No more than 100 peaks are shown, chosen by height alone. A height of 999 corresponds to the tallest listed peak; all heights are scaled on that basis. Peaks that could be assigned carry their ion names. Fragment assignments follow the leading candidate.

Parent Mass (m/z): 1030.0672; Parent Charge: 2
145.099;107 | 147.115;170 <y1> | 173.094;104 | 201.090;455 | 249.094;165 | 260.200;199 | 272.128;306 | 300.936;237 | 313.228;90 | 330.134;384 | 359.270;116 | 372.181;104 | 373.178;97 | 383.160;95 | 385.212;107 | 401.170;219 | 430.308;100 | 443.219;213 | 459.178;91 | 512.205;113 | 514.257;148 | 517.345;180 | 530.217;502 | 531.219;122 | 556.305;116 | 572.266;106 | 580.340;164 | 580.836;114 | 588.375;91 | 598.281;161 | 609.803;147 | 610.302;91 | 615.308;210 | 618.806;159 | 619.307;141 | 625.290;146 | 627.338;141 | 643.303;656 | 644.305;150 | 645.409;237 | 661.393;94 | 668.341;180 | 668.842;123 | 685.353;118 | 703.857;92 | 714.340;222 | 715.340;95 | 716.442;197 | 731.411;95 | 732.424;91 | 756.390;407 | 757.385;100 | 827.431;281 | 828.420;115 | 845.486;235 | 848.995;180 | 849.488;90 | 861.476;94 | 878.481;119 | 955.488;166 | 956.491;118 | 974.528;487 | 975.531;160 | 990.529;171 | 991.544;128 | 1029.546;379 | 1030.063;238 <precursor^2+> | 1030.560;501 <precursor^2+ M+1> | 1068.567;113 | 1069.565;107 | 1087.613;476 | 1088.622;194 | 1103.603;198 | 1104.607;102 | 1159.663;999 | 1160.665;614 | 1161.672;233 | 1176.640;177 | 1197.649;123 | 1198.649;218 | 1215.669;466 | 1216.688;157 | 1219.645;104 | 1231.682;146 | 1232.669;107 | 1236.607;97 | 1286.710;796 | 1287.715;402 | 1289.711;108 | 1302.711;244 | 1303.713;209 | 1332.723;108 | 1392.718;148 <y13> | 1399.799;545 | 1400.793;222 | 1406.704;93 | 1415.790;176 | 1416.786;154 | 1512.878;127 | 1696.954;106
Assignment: GLGIINVMDLFGAGSVRPDK - fairly high
Mods: none
Monoisotopic mass: 2058.0932 Da
Cleavages seen: 2 of 19
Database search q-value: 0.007
Protein match: HPr kinase/phosphorylase (hprK, A0A2X0QPX5)
Position in protein: 207-226
Organism: Brochothrix thermosphacta
Precursor neutral mass: 2058.120 Da

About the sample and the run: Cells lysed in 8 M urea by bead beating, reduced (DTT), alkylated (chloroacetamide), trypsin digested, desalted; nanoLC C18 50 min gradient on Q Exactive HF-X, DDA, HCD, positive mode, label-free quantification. Conditions of this sample: material: bacterial cells; medium: meat simulation medium; time: exponential growth phase. The sample was digested using trypsin. Fragmentation by HCD; spectra measured on Q Exactive HF-X.